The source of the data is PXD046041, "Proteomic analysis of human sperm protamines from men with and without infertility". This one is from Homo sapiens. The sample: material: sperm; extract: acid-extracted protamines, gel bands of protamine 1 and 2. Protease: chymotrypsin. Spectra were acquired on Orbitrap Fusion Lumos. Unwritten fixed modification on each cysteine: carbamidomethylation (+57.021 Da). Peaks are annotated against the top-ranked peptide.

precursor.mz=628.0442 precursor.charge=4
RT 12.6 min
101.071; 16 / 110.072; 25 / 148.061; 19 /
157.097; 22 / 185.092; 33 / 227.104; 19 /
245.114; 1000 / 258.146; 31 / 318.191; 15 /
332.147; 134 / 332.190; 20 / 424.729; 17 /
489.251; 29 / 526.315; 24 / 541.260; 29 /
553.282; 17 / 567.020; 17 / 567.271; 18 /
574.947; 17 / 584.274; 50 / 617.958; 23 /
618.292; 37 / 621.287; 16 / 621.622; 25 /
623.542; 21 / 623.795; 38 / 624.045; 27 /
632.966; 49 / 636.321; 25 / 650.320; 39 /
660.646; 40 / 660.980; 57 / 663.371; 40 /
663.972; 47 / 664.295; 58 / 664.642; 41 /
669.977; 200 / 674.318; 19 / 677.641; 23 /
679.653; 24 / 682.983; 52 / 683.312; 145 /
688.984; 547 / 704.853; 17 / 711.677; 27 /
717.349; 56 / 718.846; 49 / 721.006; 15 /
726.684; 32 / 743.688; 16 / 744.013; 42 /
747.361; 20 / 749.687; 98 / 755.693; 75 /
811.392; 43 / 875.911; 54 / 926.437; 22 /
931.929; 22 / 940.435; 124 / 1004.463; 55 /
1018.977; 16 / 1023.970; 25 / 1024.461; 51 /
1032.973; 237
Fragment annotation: 148.061 is y1 +E, 245.114 is y2 +P, 332.147 is y3 +S, 526.315 is b4, 663.371 is b5 +H, 332.190 is b5²⁺, 424.729 is b7²⁺ +GQ, 489.251 is b8²⁺ +E, 553.282 is b9²⁺ +Q, 650.320 is b11²⁺ +GH, 718.846 is b12²⁺ +H, 747.361 is b13²⁺ +G, 811.392 is b14²⁺ +Q, 541.260 is b14³⁺, 875.911 is b15²⁺ +E, 584.274 is b15³⁺, 940.435 is b16²⁺ +E, 1004.463 is b17²⁺ +Q, 669.977 is b17³⁺, 1032.973 is b18²⁺ +G, 688.984 is b18³⁺, 726.684 is b19³⁺ +L, 755.693 is b20³⁺ +S, 227.104 is y2-H2O, 931.929 is b16-NH3²⁺, 1023.970 is b18-H2O²⁺, 1024.461 is b18-NH3²⁺, 623.542 is parent-H2O⁴⁺, 623.795 is parent-NH3⁴⁺, 157.097 is internal-SP-CO, 185.092 is internal-SP, 258.146 is internal-GLS, 101.071 is immonium Q, 110.072 is immonium H, 624.045 is parent-NH3⁴⁺ M+1
Possible peptides:
1. RQQLHGQEQGHHGQEEQGLSPE: near certain, 99%
Modifications: none
Precursor mass error: -0.5 ppm
Intensity explained: 75%
Bond coverage: 16 of 21
Protein's organism: Homo sapiens
Stretches of unproven order: R1-L4, G6-Q7, G10-H11